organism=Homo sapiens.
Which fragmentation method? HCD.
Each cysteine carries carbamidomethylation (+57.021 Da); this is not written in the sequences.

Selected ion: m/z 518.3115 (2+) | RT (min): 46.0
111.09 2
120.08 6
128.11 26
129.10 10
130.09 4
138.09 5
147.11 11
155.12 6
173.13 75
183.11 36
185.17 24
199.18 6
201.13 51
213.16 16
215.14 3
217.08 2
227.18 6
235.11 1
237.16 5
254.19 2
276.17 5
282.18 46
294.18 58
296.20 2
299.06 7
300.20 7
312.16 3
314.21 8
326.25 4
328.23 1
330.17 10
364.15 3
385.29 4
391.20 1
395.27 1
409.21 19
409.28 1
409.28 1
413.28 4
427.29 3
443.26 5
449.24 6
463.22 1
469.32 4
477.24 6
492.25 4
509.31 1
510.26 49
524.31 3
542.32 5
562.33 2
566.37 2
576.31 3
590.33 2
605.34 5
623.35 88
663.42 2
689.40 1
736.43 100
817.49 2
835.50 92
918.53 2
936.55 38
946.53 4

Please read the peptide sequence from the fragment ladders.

The 2+ precursor at m/z 518.3115 corresponds to a neutral mass of 1034.608 Da.

For the y series, read from the C-terminus and start from water plus a proton (19.018):
y1 147.11: +128.09 = K
y2 294.18: +147.07 = F
y3 409.21: +115.03 = D
y4 510.26: +101.05 = T
y5 623.35: +113.09 = L/I
y6 736.43: +113.08 = L/I
y7 835.50: +99.07 = V
y8 936.55: +101.05 = T
Interval from the last y ion to the full peptide (MH+): 99.07 = V

The b ions, taken from the N-terminus, build up from a proton (1.007):
b2 201.13: +200.12 = a gap that fits L/I + S, or T + V (order open)
b3 300.20: +99.07 = V
b4 413.28: +113.08 = L/I

The peptide comes out as VTVIITDFK, calculated mass 1034.601 Da. These steps cannot tell L from I.

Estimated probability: 99%
Annotated peaks: 120.08 [imm F], 129.10 [y1-H2O], 130.09 [y1-NH3], 147.11 [y1], 173.13 [a2], 183.11 [b2-H2O], 185.17 [int. VI-CO], 199.18 [int. II-CO], 201.13 [b2], 213.16 [int. VI], 215.14 [int. IT], 217.08 [int. TD], 227.18 [int. II], 276.17 [y2-H2O], 282.18 [b3-H2O], 294.18 [y2], 296.20 [int. TVI-H2O], 300.20 [b3], 312.16 [int. ITD-H2O], 314.21 [int. TVI], 326.25 [int. VII], 328.23 [int. IIT], 330.17 [int. ITD], 364.15 [int. TDF], 385.29 [a4], 391.20 [y3-H2O], 395.27 [b4-H2O], 409.21 [y3], 413.28 [b4], 427.29 [int. TVII], 443.26 [int. IITD], 477.24 [int. ITDF], 492.25 [y4-H2O], 509.31 [p-H2O 2+], 510.26 [y4], 605.34 [y5-H2O], 623.35 [y5], 736.43 [y6], 817.49 [y7-H2O], 835.50 [y7], 918.53 [y8-H2O], 936.55 [y8]